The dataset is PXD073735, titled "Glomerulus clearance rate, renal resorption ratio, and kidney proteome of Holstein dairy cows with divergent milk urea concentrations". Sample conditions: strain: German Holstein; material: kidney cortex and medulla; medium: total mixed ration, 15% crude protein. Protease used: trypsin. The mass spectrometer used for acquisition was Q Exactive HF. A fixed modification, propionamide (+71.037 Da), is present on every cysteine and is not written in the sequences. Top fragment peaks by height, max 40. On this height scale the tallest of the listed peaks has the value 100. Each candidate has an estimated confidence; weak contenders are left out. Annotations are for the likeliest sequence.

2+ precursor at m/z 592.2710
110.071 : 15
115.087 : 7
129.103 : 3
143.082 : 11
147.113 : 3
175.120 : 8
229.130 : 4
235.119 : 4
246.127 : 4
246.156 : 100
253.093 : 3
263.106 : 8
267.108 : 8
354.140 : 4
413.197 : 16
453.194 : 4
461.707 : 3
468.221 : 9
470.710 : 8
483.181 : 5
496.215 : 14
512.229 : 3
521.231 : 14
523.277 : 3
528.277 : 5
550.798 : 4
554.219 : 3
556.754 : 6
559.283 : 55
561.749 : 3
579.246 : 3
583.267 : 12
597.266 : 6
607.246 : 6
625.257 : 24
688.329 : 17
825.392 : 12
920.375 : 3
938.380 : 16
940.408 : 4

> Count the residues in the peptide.
It contains 11 residues.

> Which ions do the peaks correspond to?
175.120 y1
246.156 y2
559.283 y5
688.329 y6
825.392 y7
413.197 y7 2+
940.408 y8
470.710 y8 2+
521.231 y9 2+
556.754 y10 2+
143.082 b2
496.215 b5
625.257 b6
938.380 b9
229.130 y2-NH3
461.707 y8-H2O 2+
512.229 y9-H2O 2+
607.246 b6-H2O
920.375 b9-H2O
115.087 a2
468.221 a5
597.266 a6
583.267 parent-H2O 2+
253.093 DH internal
267.108 HE internal
354.140 TDH internal
483.181 TDHE internal
110.071 imm H

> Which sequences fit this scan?
AATDHEPTDAR
Conf.: secure, 99%
Next best: none in contention